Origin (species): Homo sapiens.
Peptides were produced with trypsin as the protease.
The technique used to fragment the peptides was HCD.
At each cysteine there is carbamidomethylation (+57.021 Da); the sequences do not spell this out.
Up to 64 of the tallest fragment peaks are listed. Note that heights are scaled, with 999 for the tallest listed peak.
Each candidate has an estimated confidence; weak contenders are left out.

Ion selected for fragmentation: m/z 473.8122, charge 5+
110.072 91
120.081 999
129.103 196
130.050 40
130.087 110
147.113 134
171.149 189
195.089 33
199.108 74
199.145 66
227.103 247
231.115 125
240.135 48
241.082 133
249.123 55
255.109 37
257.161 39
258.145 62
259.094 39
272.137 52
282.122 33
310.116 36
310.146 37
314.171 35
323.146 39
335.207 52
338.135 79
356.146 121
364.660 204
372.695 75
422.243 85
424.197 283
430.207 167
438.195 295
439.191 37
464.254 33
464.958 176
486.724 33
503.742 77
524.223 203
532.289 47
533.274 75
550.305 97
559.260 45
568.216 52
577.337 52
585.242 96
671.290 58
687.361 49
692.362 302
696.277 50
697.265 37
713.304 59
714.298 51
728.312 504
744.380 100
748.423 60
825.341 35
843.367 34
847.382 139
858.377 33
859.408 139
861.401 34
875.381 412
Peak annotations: 110.07: Imm-H, 120.08: Imm-F, 129.10: y1-18, 130.09: y1-17, 147.11: y1, 195.09: int(GH), 199.11: int(PE-28), 227.10: int(PE), 241.08: int(EE-18), 255.11: b2-17, 257.16: y2-18, 258.15: y2-17, 259.09: int(EE), 272.14: b2, 310.12: int(DGH), 323.15: int(GHQ), 356.15: b6-17^2, 364.66: b6^2, 372.70: y6^2, 422.24: y3, 430.21: y7^2, 438.20: b7^2, 486.72: b8^2, 503.74: y8^2, 524.22: b4, 532.29: y4-18, 533.27: y4-17, 550.31: y4, 559.26: y9-18^2, 671.29: b5, 687.36: y5, 728.31: b6, 744.38: y6, 847.38: a7, 859.41: y7, 875.38: b7
Top candidate: DRHDFGFPEEEFDGHQFQK
Chance of being right: 0.99
PTMs: none
Cleavages seen: 13 of 18
From protein: Interferon alpha-4 (IFNA4, P05014)
Protein's organism: Homo sapiens
Neutral mass: 2364.025 Da